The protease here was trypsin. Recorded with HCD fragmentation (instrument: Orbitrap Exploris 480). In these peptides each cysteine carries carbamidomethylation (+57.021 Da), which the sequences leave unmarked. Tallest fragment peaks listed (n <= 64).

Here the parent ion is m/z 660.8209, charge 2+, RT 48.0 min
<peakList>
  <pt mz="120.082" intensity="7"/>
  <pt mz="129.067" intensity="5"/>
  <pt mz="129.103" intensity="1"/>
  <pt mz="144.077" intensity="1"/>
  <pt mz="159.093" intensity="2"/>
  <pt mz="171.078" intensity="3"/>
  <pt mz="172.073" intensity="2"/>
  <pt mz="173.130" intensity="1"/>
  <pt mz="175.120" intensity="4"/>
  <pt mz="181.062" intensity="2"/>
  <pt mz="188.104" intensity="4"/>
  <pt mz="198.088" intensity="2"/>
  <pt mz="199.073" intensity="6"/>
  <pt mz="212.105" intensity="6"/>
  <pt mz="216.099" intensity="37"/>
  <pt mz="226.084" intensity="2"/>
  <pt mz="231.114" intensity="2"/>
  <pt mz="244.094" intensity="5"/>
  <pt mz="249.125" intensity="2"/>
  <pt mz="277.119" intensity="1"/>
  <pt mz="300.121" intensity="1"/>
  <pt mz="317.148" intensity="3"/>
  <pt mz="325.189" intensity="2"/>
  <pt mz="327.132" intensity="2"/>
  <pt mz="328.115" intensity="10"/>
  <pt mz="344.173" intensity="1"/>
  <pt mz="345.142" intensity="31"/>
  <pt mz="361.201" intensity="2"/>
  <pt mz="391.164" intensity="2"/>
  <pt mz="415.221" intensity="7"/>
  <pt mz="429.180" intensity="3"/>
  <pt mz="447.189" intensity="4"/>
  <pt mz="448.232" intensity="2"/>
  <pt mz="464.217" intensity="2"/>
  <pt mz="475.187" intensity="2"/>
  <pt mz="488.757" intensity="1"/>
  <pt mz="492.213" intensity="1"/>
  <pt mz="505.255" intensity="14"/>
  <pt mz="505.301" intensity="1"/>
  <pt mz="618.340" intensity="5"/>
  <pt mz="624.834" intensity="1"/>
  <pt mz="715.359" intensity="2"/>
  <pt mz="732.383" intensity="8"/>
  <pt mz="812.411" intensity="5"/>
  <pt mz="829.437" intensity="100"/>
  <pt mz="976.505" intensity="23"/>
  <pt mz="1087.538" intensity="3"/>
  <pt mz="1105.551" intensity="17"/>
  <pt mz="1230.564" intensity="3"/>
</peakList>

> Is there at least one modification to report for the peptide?
No modification to report.

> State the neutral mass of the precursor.
Evaluating 2 × (m/z − 1.00728) gives 1319.627 Da.

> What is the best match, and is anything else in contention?
1. TNEFPNIGSWR [confident, 99%]

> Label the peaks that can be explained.
120.082 → imm(F)
159.093 → imm(W)
175.120 → y1
188.104 → a2
198.088 → b2-H2O
199.073 → b2-NH3
212.105 → internal PN
216.099 → b2
226.084 → internal NE-H2O
244.094 → internal NE
249.125 → internal EF-CO
277.119 → internal EF
317.148 → a3
325.189 → internal PNI
327.132 → b3-H2O
328.115 → b3-NH3
344.173 → y2-NH3
345.142 → b3
361.201 → y2
391.164 → internal NEF
415.221 → y7^2+
448.232 → y3
464.217 → a4
475.187 → b4-NH3
488.757 → y8^2+
492.213 → b4
505.255 → y4
618.340 → y5
715.359 → y6-NH3
732.383 → y6
812.411 → y7-NH3
829.437 → y7
976.505 → y8
1087.538 → y9-H2O
1105.551 → y9